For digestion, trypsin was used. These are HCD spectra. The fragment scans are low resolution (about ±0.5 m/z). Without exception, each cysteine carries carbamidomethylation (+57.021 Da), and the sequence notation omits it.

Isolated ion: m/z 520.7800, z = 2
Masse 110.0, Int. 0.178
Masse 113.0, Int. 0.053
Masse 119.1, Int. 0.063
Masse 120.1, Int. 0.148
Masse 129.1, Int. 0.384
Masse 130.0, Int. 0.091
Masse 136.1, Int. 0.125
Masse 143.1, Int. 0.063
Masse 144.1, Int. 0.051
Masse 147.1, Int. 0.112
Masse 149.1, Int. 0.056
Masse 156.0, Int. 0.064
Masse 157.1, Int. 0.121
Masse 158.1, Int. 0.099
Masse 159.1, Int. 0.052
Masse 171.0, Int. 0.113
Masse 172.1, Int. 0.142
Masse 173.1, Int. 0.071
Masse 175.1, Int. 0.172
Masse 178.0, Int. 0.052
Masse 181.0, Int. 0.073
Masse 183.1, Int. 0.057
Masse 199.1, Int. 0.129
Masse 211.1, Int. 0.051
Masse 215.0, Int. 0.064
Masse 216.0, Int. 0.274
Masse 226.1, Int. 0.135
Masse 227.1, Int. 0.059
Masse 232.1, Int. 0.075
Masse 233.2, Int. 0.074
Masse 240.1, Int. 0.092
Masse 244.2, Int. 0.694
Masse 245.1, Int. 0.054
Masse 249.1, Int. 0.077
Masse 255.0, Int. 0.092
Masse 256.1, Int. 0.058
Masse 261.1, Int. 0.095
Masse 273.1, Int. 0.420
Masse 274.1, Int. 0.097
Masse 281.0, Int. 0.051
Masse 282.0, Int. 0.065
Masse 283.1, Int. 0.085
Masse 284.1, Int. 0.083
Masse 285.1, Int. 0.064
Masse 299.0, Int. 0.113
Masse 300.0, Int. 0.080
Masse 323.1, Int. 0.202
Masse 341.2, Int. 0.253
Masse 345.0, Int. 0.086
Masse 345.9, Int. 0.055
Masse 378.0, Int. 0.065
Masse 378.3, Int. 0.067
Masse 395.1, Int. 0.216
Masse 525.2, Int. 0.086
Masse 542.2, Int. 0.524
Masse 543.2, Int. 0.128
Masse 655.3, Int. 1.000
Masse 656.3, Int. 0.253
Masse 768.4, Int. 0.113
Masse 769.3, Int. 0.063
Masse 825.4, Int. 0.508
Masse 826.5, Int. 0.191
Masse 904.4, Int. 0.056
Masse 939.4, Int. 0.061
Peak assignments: 175.1 (y1+ +R) | 232.1 (y2+ +G) | 395.1 (y3+ +Y) | 542.2 (y4+ +F) | 655.3 (y5+ +L) | 768.4 (y6+ +I) | 825.4 (y7+ +G) | 939.4 (y8+ +N) | 216.0 (b2+ +TN) | 273.1 (b3+ +G) | 157.1 (y1-H2O+) | 215.0 (y2-NH3+) | 525.2 (y4-NH3+) | 199.1 (b2-NH3+) | 255.0 (b3-H2O+) | 120.1 (Imm-F) | 136.1 (Imm-Y) | 543.2 (y4+ iso1) | 656.3 (y5+ iso1) | 769.3 (y6+ iso1) | 826.5 (y7+ iso1)
Possible sequences:
1) TNGILFYGR	99%
Neutral mass: 1039.545 Da
Residues the ladder does not order: none